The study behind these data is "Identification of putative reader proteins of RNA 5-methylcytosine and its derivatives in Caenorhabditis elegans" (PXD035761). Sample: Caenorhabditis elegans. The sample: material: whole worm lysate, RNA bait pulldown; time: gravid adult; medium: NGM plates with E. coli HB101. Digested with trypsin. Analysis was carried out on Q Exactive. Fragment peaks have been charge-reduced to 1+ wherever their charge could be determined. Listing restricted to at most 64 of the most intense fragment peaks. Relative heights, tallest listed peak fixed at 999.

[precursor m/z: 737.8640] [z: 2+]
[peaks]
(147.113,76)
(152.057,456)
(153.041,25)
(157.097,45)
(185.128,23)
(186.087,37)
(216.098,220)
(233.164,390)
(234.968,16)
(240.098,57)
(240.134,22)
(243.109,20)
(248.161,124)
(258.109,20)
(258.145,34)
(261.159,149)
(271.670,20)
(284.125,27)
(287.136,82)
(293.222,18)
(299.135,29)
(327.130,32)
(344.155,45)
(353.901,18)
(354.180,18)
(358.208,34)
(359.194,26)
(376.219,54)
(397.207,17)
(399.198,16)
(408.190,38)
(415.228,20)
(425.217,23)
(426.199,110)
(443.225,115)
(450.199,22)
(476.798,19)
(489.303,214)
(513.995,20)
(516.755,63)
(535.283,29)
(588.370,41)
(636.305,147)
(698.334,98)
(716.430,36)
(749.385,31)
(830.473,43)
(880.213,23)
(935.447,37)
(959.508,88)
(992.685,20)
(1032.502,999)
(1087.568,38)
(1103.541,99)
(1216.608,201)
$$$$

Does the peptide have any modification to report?
No reportable modification.

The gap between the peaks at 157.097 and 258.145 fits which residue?
The step is 101.048; threonine (T) has residue mass 101.048 and matches it.

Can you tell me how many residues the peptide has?
15 residues in total.

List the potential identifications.
GVTNAPGEISVDGMK
Confidence: very strong, 99%

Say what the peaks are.
147.11 y1 | 157.10 b2 | 240.13 b3-H2O | 258.15 b3 | 284.13 PGE internal | 287.14 TNA internal | 354.18 b4-H2O | 397.21 PGEI internal | 415.23 a5 | 425.22 b5-H2O | 426.20 b5-NH3 | 443.23 b5 | 450.20 y4 | 516.76 y10++ | 636.31 y6 | 749.39 y7 | 935.45 y9 | 1032.50 y10 | 1103.54 y11

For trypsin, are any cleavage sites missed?
The peptide contains none.

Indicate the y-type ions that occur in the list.
y1, y4, y6, y7, y9, y10 and y11.